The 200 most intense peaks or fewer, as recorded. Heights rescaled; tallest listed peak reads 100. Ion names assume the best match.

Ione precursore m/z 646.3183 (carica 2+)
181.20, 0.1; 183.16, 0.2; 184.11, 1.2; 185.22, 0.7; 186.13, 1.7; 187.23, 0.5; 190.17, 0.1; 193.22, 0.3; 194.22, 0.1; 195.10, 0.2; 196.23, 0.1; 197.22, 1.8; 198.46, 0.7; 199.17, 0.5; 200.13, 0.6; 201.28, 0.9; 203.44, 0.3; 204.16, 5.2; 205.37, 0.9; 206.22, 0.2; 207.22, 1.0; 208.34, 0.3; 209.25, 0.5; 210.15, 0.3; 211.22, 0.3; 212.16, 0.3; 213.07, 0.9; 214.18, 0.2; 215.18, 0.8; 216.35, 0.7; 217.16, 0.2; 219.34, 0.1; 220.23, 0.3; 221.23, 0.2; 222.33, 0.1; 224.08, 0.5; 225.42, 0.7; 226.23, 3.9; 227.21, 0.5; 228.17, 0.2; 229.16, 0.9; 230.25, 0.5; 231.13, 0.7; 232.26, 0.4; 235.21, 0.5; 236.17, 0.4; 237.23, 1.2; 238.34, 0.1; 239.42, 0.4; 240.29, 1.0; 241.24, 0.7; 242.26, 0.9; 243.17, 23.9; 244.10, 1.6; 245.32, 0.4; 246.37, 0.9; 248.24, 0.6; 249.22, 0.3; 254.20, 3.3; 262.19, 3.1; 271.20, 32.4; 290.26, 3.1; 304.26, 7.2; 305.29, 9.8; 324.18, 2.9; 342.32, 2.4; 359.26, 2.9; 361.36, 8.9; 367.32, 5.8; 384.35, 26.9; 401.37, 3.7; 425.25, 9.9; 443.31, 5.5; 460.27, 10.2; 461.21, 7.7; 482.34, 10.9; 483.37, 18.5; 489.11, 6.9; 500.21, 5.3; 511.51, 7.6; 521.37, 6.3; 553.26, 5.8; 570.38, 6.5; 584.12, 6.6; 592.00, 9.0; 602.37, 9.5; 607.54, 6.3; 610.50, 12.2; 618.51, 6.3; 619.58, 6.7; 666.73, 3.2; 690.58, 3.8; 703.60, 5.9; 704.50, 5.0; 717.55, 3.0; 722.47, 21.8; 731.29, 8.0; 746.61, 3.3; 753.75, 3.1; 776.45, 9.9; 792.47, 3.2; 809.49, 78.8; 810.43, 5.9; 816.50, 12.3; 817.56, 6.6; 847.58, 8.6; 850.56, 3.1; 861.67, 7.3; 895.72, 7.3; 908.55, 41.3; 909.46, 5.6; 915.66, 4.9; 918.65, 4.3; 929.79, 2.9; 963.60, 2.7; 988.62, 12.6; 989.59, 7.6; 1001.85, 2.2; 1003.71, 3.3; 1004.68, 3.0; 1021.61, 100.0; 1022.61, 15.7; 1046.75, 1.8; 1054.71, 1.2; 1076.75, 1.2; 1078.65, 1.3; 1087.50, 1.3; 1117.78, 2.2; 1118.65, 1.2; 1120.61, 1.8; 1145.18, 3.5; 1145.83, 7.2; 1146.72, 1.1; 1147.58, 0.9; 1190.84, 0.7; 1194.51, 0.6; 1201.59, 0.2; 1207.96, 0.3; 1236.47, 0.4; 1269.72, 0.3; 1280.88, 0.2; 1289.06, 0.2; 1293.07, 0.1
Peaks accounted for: 243.17 is a2 | 254.20 is b2-NH3 | 271.20 is b2 | 367.32 is b3-NH3 | 384.35 is b3 | 483.37 is b4 | 511.51 is y9^2 | 521.37 is y4 | 570.38 is b5 | 722.47 is y6 | 792.47 is y7-NH3 | 809.49 is y7 | 810.43 is y7 isotope | 908.55 is y8 | 909.46 is y8 isotope | 1021.61 is y9 | 1022.61 is y9 isotope
Peptide call: (cam)-NVLVSSNDC(cam)VK
Confidence: good
Lower-ranked matches: nothing close
Modifications: carbamidomethylation on the N-terminus and carbamidomethylation on C9; Formula: C52H90N16O20S; Monoisotopic mass: 1290.6238 Da; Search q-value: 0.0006; Protein match: Focal adhesion kinase 1 (PTK2, Q05397); Organism: Homo sapiens; Precursor neutral mass: 1290.622 Da; Residues the ladder does not order: N1-V2, S6-N7, D8-K11

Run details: The sample was taken from Homo sapiens. Proteins were proteolysed with trypsin. Spectra from LTQ Orbitrap Velos. Fragments were measured at unit resolution, so match them within 0.5 m/z.